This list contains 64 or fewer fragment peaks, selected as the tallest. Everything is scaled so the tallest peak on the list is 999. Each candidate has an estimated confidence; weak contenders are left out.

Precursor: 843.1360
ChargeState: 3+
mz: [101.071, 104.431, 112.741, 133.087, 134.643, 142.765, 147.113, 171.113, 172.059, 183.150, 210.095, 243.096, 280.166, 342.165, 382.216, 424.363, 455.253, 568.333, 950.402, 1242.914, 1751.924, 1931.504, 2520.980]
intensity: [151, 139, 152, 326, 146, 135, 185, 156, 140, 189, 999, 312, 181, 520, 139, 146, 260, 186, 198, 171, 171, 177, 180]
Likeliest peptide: (+26.02)-TDVLLLDVTPLSLGIETLGGVM(+15.99)TK - uncertain, 40%
Peaks accounted for:
147.113,y1
243.096,b2
342.165,b3
455.253,b4
568.333,b5

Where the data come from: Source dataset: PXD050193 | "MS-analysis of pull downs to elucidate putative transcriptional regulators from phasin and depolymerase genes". Origin (species): Cupriavidus necator H16. Biotinylated promoter DNA on streptavidin magnetic beads pulled down proteins from French-press lysates. Eluates were separated by SDS-PAGE, then in-gel reduced, alkylated and trypsin-digested, and desalted on C18 StageTips. Analysis used a 50 cm C18 nanoLC column on a Q Exactive HF, DDA top10 HCD. The sample: strain: Re2058/pCB113 (derived from H16); material: promoter pull-down eluate from crude protein extract; medium: mineral salts medium with canola oil and urea; treatment: promoter DNA pull-down. Digestion of the proteins employed trypsin. The experiment used Q Exactive HF as its mass spectrometer. Processing: isotope clusters collapsed and converted to charge 1; other peaks left as measured.